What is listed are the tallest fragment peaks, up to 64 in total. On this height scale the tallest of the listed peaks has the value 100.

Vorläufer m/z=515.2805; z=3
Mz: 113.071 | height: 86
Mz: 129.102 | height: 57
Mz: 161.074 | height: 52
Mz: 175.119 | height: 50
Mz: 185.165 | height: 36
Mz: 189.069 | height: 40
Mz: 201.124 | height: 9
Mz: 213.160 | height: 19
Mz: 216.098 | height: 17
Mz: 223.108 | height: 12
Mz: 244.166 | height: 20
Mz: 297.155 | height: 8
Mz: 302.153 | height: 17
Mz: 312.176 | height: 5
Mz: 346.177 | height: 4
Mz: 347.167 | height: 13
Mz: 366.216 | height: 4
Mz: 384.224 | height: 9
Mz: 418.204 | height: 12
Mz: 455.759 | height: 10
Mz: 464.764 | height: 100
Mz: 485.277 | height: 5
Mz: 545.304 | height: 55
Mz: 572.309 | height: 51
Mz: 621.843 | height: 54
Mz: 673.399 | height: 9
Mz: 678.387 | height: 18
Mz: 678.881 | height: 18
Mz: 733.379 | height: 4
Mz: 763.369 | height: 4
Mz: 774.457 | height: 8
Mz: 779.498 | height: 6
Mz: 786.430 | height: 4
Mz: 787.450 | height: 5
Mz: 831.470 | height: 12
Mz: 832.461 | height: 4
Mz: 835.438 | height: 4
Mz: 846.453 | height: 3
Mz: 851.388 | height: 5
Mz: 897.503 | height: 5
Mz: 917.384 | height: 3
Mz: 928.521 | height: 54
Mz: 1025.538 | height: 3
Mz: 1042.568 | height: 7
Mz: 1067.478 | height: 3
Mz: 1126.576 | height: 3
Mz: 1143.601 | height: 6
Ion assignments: y9^2 464.764 | y5 545.304 | y9 928.521 | y12^2 621.843 | a2 161.074 | y11^2 572.309 | y1 175.119 | b2 189.069 | int(IV-CO) 185.165 | int(IV) 213.160 | y13^2 678.387 | b3 302.153 | int(TN) 216.098 | y8 831.470 | y9-H2O^2 455.759 | int(PGTK) 384.224 | y6 673.399 | int(VT) 201.124 | y10 1042.568 | y11-NH3 1126.576 | y10-NH3 1025.538
Top candidate: GMIVTNPGTKPSSVR [near certain, 99%]
Monoisotopic mass: 1542.8188 Da | Mass error: +0.6 ppm | Explained intensity: 67% | Backbone bonds with an ion: 9 of 14 | Neutral mass: 1542.820 Da | Order not shown by the fragments: G1-M2, G8-T9, P11-V14

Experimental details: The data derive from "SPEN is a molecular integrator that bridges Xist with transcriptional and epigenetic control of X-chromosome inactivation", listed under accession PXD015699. The sample derives from Mus musculus. The sample: material: nuclear extract; extract: GFP-trap immunoprecipitate. The digestion used trypsin. Instrument used: Q Exactive HF-X. Fragmentation used: HCD.